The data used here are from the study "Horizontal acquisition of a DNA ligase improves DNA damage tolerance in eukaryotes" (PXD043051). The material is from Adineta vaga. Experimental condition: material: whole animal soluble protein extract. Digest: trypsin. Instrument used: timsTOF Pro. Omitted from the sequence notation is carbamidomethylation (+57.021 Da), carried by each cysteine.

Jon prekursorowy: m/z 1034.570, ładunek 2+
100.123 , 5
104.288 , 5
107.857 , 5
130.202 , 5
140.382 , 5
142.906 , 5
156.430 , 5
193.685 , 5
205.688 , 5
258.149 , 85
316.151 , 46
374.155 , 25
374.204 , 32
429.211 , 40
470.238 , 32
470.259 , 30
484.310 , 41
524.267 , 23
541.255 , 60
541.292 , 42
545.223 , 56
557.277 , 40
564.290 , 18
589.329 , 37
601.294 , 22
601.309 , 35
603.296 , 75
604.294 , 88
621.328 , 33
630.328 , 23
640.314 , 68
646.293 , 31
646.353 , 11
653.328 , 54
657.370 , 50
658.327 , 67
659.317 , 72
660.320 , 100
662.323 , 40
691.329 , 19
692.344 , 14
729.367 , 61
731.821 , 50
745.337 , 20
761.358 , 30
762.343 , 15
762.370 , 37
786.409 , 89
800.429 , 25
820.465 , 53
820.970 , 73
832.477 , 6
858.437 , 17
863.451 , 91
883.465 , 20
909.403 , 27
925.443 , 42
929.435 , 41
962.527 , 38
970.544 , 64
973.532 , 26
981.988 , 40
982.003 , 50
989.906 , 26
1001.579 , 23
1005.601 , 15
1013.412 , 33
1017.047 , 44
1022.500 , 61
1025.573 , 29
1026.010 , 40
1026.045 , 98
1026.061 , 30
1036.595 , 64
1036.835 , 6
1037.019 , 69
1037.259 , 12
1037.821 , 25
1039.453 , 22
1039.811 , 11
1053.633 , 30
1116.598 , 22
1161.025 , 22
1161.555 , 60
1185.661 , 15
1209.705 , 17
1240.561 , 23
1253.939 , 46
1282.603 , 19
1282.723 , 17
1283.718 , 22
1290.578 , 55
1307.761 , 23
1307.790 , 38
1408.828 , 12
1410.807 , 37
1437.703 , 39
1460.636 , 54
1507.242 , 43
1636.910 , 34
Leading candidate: EIWQTKPLVLVTGPNMGGK
Assignment confidence: secure, 98%
Modified residues: none | Formula: C94H154N24O26S | Explained intensity: 25% | Cleavages seen: 9 of 18 | Precursor neutral mass: 2067.125 Da
What each peak is: 429.211 b3+, 557.277 b4+, 603.296 y6+, 630.328 a5+, 640.314 b5-H2O+, 658.327 b5+, 660.320 y7+, 761.358 y8+, 786.409 b6+, 820.465 y16++, 820.970 y16++ isotope, 883.465 b7+, 973.532 y10+, 1025.573 precursor-H2O++, 1026.061 precursor-NH3++, 1185.661 y12+, 1282.723 y13+, 1283.718 y13+ isotope, 1307.761 b11+, 1408.828 b12+, 1410.807 y14+